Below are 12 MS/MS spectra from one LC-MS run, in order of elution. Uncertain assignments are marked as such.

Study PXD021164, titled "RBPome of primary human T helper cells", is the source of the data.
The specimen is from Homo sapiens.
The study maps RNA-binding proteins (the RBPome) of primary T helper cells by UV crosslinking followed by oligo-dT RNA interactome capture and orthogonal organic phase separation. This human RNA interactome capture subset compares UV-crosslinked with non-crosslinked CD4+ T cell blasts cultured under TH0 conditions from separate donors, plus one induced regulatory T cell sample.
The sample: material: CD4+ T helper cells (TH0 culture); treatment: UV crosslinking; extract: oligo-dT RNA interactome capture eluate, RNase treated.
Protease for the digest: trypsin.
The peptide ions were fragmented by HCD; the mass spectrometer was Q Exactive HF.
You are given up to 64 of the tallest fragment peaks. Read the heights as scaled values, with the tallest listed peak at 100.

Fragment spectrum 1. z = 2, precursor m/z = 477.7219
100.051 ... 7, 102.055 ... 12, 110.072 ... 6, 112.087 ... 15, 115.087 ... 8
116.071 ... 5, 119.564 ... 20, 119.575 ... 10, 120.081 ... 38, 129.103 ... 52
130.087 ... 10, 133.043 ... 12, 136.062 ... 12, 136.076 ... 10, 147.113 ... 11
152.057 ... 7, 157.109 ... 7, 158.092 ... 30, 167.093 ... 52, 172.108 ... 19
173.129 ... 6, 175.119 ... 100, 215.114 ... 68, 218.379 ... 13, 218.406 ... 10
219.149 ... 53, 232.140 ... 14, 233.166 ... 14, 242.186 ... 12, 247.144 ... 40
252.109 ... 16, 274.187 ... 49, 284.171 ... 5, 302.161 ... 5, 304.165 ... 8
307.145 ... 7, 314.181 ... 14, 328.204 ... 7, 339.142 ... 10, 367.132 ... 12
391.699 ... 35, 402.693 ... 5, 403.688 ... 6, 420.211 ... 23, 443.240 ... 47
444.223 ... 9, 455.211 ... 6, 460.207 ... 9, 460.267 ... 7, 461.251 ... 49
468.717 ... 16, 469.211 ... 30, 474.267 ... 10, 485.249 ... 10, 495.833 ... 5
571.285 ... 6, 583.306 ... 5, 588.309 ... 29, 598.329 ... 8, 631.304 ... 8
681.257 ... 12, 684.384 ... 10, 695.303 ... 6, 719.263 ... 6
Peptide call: (cam)-MEYAEVR (0.25); else none of these (0.75)
What each peak is:
immonium E 102.055
immonium R-NH3 112.087
immonium Y 136.076
y1-H2O 157.109
y1-NH3 158.092
y1 175.119
y2 274.187
prec-H2O^2+ 468.717
prec-NH3^2+ 469.211
y4 474.267
b5 681.257

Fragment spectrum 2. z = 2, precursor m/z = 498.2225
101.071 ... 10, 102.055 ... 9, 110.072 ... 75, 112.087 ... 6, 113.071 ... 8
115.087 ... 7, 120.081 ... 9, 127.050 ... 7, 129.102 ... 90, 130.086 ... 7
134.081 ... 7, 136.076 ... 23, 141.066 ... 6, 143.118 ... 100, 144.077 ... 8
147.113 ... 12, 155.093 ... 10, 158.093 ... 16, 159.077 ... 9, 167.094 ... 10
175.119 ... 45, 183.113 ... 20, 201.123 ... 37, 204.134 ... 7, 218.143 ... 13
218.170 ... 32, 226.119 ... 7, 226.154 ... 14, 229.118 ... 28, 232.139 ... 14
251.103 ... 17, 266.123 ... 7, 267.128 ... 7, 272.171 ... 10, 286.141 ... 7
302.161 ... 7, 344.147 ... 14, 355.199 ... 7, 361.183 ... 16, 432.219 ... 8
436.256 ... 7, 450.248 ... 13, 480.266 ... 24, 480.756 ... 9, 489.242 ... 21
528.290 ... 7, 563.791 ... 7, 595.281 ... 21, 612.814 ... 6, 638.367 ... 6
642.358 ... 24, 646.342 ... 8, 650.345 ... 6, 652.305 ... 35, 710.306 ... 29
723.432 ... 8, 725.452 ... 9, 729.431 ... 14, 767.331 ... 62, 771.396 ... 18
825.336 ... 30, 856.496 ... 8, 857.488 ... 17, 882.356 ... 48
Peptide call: LDDYQE(cam)R (0.75); else none of these (0.25)
What each peak is:
immonium Q 101.071
immonium R-NH3 112.087
immonium Y 136.076
y1-NH3 158.093
y1 175.119
a2 201.123
b2 229.118
b3 344.147
y2 361.183
y3 489.242
y4 652.305
y5 767.331
y6 882.356

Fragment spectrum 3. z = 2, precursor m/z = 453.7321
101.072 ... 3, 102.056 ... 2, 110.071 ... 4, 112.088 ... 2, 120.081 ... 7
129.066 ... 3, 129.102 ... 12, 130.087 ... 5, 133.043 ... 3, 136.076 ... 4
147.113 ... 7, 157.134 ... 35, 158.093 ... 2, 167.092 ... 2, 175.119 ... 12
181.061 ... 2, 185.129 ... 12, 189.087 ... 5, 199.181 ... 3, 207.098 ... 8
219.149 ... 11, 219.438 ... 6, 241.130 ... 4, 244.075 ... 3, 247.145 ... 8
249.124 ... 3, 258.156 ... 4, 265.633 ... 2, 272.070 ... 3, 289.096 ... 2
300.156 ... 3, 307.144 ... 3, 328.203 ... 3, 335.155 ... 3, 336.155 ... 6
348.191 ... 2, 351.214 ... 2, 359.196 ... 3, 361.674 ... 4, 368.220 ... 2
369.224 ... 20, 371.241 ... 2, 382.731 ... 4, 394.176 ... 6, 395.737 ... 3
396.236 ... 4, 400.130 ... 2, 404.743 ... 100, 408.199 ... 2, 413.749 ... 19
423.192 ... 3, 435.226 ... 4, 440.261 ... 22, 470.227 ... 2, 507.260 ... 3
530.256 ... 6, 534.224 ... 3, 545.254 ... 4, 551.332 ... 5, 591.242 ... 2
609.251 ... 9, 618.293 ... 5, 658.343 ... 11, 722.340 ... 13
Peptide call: ALIE(cam)M(ox)EK (0.60); else none of these (0.40)
What each peak is:
immonium E 102.056
y1-H2O 129.102
y1-NH3 130.087
y1 147.113
a2 157.134
b2 185.129
y5^2+ 361.674
y3 423.192
y4-CH4SO 545.254
y4-H2O 591.242
y4 609.251
y5-CH4SO 658.343
y5 722.340

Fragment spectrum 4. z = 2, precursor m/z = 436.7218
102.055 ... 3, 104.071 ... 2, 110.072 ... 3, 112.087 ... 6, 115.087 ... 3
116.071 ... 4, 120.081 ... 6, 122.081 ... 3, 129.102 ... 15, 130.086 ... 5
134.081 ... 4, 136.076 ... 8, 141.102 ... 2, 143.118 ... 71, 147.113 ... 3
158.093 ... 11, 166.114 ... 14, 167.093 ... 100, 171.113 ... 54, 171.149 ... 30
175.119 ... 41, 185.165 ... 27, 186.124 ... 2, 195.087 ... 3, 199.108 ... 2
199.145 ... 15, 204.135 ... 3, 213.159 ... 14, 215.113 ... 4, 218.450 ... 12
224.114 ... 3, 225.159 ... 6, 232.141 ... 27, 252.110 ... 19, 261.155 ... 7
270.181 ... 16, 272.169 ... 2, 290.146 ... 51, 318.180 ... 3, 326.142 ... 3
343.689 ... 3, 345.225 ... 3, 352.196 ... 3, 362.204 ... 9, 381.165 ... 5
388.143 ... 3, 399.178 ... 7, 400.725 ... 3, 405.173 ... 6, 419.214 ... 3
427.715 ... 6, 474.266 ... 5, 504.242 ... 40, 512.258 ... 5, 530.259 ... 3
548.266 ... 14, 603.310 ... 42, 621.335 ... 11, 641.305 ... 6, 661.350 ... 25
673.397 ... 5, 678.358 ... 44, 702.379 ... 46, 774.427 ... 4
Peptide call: H(cam)GFLEGR (0.75); else (cam)-HGFLEGR (0.15)
Protein match: DNA dC->dU-editing enzyme APOBEC-3G (APOBEC3G, Q9HC16)
What each peak is (best match):
immonium E 102.055
immonium H 110.072
immonium R-NH3 112.087
immonium F 120.081
y1-NH3 158.093
a1 167.093
y1 175.119
y2-NH3 215.113
a2 224.114
y2 232.141
b2 252.110
int. GFL 318.180
b3-H2O 381.165
b3 399.178
prec-H2O^2+ 427.715
y4 474.266
b4 512.258
y5 621.335
b5 641.305
y6 678.358

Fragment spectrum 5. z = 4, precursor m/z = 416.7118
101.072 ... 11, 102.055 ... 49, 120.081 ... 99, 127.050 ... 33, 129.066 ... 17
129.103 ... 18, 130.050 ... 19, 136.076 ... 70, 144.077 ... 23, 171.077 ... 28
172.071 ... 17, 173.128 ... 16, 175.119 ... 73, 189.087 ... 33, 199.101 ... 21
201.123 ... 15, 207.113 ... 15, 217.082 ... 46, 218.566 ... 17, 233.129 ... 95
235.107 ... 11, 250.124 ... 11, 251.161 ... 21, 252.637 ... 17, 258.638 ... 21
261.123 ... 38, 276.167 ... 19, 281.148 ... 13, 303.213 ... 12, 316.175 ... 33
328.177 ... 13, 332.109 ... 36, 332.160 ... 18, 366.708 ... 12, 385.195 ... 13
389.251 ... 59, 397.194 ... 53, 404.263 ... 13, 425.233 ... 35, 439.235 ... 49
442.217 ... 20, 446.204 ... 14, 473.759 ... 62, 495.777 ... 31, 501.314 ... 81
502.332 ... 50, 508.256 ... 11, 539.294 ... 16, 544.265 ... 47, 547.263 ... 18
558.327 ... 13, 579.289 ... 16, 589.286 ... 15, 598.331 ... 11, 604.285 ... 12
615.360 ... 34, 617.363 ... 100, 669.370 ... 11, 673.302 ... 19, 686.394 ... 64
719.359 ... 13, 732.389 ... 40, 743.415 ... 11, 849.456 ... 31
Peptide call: (cam)-GGNRFEPYANPTKR (0.70); else none of these (0.30)
What each peak is:
immonium E 102.055
immonium F 120.081
immonium Y 136.076
a2 144.077
b2 172.071
y1 175.119
y4^2+ 251.161
y2 303.213
y8^3+ 316.175
int. PYA 332.160
y3 404.263
y7^2+ 425.233
b4 442.217
int. PYAN 446.204
y8^2+ 473.759
y4 501.314
int. NRFE 547.263
b5 589.286
y5-NH3 598.331
y5 615.360
y6-NH3 669.370
y6 686.394
y7 849.456

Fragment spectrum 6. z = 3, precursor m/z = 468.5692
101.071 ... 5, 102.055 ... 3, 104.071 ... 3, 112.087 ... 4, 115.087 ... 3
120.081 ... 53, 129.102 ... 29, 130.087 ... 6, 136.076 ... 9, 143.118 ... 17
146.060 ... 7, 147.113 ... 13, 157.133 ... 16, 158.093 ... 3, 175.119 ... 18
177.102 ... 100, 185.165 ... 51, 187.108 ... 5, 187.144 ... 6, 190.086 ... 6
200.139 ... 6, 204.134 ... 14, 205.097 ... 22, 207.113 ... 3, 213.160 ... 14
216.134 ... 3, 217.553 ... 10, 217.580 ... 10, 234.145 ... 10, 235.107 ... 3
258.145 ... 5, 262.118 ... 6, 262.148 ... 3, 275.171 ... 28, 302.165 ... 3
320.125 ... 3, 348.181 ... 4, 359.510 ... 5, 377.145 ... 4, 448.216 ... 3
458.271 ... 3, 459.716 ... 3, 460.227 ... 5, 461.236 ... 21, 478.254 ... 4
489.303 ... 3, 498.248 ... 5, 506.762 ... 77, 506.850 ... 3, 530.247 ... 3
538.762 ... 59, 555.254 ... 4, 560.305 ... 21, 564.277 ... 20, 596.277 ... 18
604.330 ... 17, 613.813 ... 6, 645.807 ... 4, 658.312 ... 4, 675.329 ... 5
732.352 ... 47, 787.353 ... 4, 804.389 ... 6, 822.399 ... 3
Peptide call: LVDPE(cam)RDM(ox)SLR (0.20); else LVDPERD(cam)M(ox)SLR (0.15); else none of these (0.65)
What each peak is (best match):
immonium R-NH3 112.087
y1-NH3 158.093
y1 175.119
a2 185.165
b2 213.160
y8^3+ 359.510
y4-CH4SO 458.271
y8-CH4SO^2+ 506.762
y8-NH3^2+ 530.247
y8^2+ 538.762
y9-CH4SO^2+ 564.277
y9^2+ 596.277
y10-CH4SO^2+ 613.813
y10^2+ 645.807

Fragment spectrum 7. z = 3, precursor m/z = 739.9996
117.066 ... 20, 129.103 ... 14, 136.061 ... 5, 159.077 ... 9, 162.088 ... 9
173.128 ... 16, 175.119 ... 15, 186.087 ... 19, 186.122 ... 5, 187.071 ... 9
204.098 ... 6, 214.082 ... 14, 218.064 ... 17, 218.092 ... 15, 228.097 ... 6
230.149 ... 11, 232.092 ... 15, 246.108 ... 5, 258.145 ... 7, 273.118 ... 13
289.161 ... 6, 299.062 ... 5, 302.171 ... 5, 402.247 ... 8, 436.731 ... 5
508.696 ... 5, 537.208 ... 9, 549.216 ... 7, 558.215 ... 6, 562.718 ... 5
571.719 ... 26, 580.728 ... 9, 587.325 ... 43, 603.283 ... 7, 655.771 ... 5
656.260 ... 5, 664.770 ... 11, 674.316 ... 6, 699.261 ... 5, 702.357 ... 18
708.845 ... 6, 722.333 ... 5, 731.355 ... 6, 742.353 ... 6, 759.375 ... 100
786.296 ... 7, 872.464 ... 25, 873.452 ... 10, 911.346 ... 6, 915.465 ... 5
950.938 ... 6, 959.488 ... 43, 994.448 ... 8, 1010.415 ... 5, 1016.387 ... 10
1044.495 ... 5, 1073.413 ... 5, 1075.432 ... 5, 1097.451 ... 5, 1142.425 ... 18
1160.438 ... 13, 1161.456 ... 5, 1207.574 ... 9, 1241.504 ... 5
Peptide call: SSGGSEH(cam)STEGSVSLGDGQLNR (0.20); else (cam)-SSGGSEHSTEGSVSLGDGQLNR (0.10); else SSGGSE(cam)HSTEGSVSLGDGQLNR (0.05); else none of these (0.65)
What each peak is (best match):
int. EG-CO 159.077
y1 175.119
int. GQ 186.087
int. EG 187.071
a3 204.098
b3-H2O 214.082
b3 232.092
int. SLG 258.145
y2 289.161
y3 402.247
y8^2+ 436.731
b10^2+ 508.696
b11^2+ 537.208
b12-H2O^2+ 571.719
b12^2+ 580.728
y5 587.325
b14-H2O^2+ 664.770
b7 699.261
y6 702.357
y7-NH3 742.353
y7 759.375
b8 786.296
y8 872.464
y9 959.488
b10 1016.387
b11 1073.413
b12-H2O 1142.425
b12 1160.438
b13-H2O 1241.504

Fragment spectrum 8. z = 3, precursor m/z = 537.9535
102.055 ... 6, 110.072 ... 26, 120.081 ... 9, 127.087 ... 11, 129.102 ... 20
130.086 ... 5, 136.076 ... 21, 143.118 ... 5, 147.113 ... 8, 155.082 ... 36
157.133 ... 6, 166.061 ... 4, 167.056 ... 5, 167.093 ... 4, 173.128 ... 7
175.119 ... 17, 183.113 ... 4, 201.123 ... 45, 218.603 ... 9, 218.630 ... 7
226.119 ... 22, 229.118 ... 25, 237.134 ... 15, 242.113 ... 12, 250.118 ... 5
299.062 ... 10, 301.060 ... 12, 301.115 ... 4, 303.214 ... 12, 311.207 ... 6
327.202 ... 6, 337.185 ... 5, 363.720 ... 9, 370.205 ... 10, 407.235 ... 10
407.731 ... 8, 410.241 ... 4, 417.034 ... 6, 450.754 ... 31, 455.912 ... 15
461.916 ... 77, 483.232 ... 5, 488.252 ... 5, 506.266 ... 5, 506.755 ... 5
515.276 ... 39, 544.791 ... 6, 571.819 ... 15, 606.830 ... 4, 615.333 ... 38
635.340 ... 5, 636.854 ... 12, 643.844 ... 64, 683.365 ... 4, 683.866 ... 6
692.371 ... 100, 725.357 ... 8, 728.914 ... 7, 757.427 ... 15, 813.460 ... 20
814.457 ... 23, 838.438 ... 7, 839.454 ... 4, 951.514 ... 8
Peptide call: VEPGSLESSPGLGR(me)GR (0.80); else none of these (0.20)
What each peak is:
immonium E 102.055
int. PG-CO 127.087
int. PG 155.082
y1 175.119
a2 201.123
b2 229.118
int. PGS 242.113
y7^2+ 363.720
y8^2+ 407.235
y9^2+ 450.754
y14^3+ 461.916
y10-H2O^2+ 506.266
y10^2+ 515.276
y11^2+ 571.819
y12^2+ 615.333
y13^2+ 643.844
y14-H2O^2+ 683.365
y14-H2O^2+ M+1 683.866
y14^2+ 692.371

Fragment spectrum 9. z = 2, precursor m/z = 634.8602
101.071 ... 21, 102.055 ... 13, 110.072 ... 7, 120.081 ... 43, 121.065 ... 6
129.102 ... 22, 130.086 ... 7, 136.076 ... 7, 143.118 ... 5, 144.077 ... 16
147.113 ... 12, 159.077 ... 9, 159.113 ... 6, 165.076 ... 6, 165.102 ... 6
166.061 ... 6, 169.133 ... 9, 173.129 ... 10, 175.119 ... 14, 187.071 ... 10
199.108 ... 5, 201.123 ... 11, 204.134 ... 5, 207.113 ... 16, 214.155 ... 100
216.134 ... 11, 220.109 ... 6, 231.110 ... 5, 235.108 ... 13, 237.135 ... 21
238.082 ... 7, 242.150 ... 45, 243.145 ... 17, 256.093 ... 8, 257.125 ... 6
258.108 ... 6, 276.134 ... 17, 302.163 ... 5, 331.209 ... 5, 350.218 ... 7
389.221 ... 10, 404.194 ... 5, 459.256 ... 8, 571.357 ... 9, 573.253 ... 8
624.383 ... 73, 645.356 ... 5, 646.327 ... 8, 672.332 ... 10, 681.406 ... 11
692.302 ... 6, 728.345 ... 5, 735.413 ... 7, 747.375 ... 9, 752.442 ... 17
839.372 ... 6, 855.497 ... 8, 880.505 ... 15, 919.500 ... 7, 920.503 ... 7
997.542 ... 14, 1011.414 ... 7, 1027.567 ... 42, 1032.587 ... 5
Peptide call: (cam)-AIFQQPPVGVR (0.60); else none of these (0.40)
What each peak is:
a1 101.071
immonium F 120.081
y1 175.119
a2 214.155
b2 242.150
int. QQ 257.125
int. FQ 276.134
y3 331.209
b3 389.221
int. FQQ 404.194
y6 624.383
y7-NH3 735.413
y7 752.442
y8 880.505
b8-H2O 920.503
y9 1027.567

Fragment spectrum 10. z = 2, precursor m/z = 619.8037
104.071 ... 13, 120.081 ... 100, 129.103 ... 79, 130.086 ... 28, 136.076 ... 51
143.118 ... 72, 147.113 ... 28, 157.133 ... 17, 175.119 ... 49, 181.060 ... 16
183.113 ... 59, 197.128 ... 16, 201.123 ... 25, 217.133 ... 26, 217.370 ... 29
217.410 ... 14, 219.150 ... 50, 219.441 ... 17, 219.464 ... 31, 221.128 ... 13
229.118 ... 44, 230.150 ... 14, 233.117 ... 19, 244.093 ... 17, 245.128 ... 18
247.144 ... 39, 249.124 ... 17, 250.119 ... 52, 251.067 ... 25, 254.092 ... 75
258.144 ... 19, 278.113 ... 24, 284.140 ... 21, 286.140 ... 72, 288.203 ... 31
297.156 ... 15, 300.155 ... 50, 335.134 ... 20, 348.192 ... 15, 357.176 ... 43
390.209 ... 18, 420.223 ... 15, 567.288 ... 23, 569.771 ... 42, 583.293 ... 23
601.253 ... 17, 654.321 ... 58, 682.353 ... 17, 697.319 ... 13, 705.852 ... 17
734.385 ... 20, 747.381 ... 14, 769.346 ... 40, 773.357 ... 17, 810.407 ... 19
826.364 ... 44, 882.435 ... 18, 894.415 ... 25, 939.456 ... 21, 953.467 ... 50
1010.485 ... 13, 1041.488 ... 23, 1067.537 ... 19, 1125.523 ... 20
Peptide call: LD(cam)ALDSFGSTR (0.50); else (cam)-LDALDSFGSTR (0.10); else LDALD(cam)SFGSTR (0.10); else none of these (0.30)
What each peak is (best match):
immonium F 120.081
y1 175.119
a2 258.144
b2 286.140
int. ALD 300.155
b3 357.176
y4 420.223
y5 567.288
y6 654.321
y7 769.346
y8 882.435
y9 953.467
y10 1125.523

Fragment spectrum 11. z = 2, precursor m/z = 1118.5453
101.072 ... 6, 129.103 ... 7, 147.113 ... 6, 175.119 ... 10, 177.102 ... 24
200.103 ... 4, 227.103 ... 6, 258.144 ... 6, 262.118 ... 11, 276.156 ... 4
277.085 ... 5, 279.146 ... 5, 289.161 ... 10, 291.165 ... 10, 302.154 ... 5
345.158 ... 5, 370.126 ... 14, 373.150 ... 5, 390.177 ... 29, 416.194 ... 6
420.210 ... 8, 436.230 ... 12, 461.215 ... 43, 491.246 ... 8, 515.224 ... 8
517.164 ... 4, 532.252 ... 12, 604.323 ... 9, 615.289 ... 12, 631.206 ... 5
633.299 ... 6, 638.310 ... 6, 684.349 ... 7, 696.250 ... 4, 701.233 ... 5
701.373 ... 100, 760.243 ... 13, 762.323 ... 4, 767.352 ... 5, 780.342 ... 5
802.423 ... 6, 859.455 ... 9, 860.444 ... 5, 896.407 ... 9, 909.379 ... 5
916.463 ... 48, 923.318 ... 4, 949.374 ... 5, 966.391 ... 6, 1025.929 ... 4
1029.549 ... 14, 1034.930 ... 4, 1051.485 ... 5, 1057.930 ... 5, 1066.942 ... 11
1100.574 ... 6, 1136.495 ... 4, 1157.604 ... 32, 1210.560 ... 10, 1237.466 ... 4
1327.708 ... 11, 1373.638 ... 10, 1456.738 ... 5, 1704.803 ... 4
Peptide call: (cam)-FGQAATM(ox)EGIGAIGGTPPAFNR (0.75); else none of these (0.25)
What each peak is:
immonium Q 101.072
y1 175.119
a1 177.102
int. QA 200.103
b2 262.118
int. M(ox)E 277.085
y2 289.161
b3-NH3 373.150
b3 390.177
y3 436.230
b4 461.215
b5-NH3 515.224
b5 532.252
y5 604.323
b6-H2O 615.289
b6 633.299
y6-NH3 684.349
y6 701.373
b7-H2O 762.323
b7 780.342
y7 802.423
b8 909.379
y9 916.463
b9-NH3 949.374
b9 966.391
y10 1029.549
y11 1100.574
b11 1136.495
y12 1157.604
y14 1327.708
y15 1456.738

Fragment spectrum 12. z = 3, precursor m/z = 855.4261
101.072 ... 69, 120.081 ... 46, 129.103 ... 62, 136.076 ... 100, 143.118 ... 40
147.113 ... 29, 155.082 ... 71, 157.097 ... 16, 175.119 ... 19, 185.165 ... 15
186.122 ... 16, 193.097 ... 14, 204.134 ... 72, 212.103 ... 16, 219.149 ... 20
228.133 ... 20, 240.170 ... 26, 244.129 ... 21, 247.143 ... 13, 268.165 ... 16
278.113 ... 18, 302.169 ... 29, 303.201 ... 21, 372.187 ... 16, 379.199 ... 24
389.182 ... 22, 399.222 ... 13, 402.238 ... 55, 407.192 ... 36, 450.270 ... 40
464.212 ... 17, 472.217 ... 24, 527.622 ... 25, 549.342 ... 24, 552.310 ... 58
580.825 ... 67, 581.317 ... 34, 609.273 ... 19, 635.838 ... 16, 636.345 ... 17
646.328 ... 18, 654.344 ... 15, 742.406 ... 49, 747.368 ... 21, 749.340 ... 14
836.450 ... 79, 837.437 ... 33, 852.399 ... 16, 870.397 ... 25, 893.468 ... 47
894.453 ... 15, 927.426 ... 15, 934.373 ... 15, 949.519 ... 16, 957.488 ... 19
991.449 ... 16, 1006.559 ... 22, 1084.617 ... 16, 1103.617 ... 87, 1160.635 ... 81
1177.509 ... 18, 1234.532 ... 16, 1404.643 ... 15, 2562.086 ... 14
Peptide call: YGGPPPDSVYSGVQPGIGTE(cam)VFVGK (0.65); else none of these (0.35)
What each peak is:
immonium Q 101.072
immonium F 120.081
y1-H2O 129.103
immonium Y 136.076
y1 147.113
int. GP 155.082
int. GV 157.097
y2-H2O 186.122
a2 193.097
y2 204.134
int. GGP 212.103
int. VF-CO 219.149
int. VQ 228.133
int. SGV 244.129
int. VF 247.143
int. PGI 268.165
b3 278.113
y3 303.201
int. SGVQ 372.187
int. PPPD 407.192
y4 450.270
b5 472.217
y5 549.342
y11^2+ 580.825
y12-H2O^2+ 635.838
y12-NH3^2+ 636.345
y7 836.450
b9-H2O 852.399
b9 870.397
y8 893.468
y9 1006.559
y11 1160.635
b12 1177.509
b14 1404.643